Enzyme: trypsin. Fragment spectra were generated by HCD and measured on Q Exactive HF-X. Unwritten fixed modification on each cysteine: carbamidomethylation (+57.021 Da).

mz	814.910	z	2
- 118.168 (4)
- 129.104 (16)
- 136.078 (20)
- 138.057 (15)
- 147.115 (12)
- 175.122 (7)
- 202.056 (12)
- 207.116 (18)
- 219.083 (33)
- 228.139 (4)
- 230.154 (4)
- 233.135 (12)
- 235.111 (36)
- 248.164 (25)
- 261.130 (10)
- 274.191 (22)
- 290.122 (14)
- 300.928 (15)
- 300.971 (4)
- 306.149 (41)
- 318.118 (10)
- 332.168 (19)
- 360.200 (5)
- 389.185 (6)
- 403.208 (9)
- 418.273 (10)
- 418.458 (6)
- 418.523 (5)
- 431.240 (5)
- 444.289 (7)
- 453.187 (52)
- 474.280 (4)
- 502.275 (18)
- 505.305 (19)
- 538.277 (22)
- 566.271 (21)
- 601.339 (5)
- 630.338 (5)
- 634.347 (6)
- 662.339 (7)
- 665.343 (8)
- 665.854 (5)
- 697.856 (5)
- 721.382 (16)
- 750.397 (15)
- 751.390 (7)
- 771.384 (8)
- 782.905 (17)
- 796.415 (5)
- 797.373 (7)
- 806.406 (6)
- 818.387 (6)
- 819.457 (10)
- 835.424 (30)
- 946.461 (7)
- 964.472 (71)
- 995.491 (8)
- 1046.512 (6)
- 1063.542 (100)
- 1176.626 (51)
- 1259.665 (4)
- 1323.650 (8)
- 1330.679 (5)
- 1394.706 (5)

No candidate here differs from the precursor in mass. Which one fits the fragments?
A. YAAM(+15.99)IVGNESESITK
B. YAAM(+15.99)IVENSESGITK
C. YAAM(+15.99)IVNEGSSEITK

B
Matched b and y ions: 14 for A, 18 for B and 15 for C.

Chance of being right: 0.99
Interpreted peaks: y1-H2O = 129.104; Y immonium = 136.078; y1 = 147.115; a2 = 207.116; AM(+15.99) internal = 219.083; y2-H2O = 230.154; M(+15.99)I-CO internal = 233.135; b2 = 235.111; y2 = 248.164; M(+15.99)I internal = 261.130; AAM(+15.99) internal = 290.122; b3 = 306.149; AM(+15.99)I internal = 332.168; M(+15.99)IV internal = 360.200; b4-CH4SO = 389.185; AAM(+15.99)I internal = 403.208; y4 = 418.273; AM(+15.99)IV internal = 431.240; b4 = 453.187; b5-CH4SO = 502.275; y5 = 505.305; a5 = 538.277; b5 = 566.271; b6-CH4SO = 601.339; y12-CH4SO(2+) = 630.338; y6 = 634.347; y12(2+) = 662.339; b6 = 665.343; y13-CH4SO(2+) = 665.854; y13(2+) = 697.856; y7 = 721.382; precursor-CH4SO(2+) = 782.905; y8 = 835.424; y9-H2O = 946.461; y9 = 964.472; y10-NH3 = 1046.512; y10 = 1063.542; y11 = 1176.626; y12-CH4SO = 1259.665; y13 = 1394.706